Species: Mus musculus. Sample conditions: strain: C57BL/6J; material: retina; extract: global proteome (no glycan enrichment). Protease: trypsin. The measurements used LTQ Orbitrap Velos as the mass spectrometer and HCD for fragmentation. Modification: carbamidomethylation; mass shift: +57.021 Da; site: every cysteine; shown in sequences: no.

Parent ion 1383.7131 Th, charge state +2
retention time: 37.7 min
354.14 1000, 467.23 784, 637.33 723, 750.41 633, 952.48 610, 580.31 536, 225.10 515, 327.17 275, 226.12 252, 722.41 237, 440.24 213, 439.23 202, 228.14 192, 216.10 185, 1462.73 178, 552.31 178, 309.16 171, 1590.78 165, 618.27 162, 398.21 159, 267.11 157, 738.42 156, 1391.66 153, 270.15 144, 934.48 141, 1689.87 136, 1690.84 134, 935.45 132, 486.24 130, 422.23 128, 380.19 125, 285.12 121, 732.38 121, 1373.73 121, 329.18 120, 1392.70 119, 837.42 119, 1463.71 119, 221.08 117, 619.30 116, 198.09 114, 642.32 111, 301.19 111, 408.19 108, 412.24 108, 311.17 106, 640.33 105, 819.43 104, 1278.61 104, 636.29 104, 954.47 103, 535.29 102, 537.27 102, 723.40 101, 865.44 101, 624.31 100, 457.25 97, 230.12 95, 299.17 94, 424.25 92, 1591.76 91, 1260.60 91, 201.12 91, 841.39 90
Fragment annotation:
y2 221.08
y6 636.29
b2 225.10
b3 354.14
b4 467.23
b5 580.31
b6 637.33
b7 750.41
b9 952.48
b12 1278.61
b14 1462.73
b15 1590.78
b16 1689.87
y6-H2O 618.27
b8-H2O 819.43
b9-H2O 934.48
b12-H2O 1260.60
b13-H2O 1373.73
a4 439.23
a5 552.31
QS-H2O internal 198.09
IS internal 201.12
QS internal 216.10
PQ internal 226.12
QV internal 228.14
HE internal 267.11
AQV internal 299.17
PQT-H2O internal 309.16
PQT internal 327.17
TAGV internal 329.18
HEI internal 380.19
Possible sequences: {"SHEILGISDPQTLAQVLTAGVQSSLSD": 0.99}
Molecular formula: C118H196N32O44
Monoisotopic mass: 2765.4083 Da
Explained intensity: 68%
Backbone bonds with an ion: 13 of 26
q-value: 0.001
Measured neutral mass: 2765.412 Da
Specificity: one end was not made by the enzyme
Order taken from the database: S1-H2, S8-D9, P10-T12, L13-A14, L17-V21, Q22-L25, S26-D27